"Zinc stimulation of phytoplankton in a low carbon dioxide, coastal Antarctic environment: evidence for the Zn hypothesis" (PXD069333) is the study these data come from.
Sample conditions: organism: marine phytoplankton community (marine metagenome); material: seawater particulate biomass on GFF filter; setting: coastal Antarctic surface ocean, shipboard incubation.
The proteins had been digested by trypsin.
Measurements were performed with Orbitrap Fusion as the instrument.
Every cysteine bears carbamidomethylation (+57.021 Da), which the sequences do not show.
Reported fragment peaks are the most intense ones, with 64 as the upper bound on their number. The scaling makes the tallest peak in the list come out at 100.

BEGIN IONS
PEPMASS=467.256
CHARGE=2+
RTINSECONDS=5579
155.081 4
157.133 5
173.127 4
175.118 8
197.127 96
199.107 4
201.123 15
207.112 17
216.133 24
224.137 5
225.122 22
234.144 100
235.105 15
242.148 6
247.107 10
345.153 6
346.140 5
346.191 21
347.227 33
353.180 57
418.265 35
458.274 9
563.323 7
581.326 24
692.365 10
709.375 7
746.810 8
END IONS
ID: (pyro)-QIQYAISK [confident, 99%]
Calculated mass: 932.4967 Da; Share of listed intensity explained: 85%; Cleavages seen: 5 of 7; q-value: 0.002; Neutral mass: 932.497 Da
Peak assignments:
mz,ion
234.144,y2
197.127,a2
353.180,b3
418.265,y4
347.227,y3
216.133,y2-H2O
581.326,y5
225.122,b2
346.191,y6-H2O 2+
207.112,b2-H2O
201.123,y4-NH3 2+
235.105,internal-YA
692.365,y6-NH3
242.148,internal-IQ